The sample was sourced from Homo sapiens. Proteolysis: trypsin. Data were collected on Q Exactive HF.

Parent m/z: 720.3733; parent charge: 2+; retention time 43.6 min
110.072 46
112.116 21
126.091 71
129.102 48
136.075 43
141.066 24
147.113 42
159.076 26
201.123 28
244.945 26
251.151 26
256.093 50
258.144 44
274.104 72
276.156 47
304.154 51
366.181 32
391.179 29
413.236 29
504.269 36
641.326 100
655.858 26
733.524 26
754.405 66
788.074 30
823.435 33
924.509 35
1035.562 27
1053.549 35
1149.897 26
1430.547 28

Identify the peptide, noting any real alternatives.
ASDLEK(ac)IHLDEK [0.99]

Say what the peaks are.
- 641.33: y5
- 274.10: b3
- 126.09: imm. K(ac)-NH3
- 754.41: y6
- 256.09: b3-H2O
- 129.10: y1-H2O
- 276.16: y2
- 110.07: imm. H
- 258.14: y2-H2O
- 147.11: y1
- 504.27: y4
- 924.51: y7
- 1053.55: y8
- 391.18: y3
- 413.24: int. LEK(ac)
- 1035.56: y8-H2O
- 159.08: b2
- 251.15: int. IH
- 141.07: b2-H2O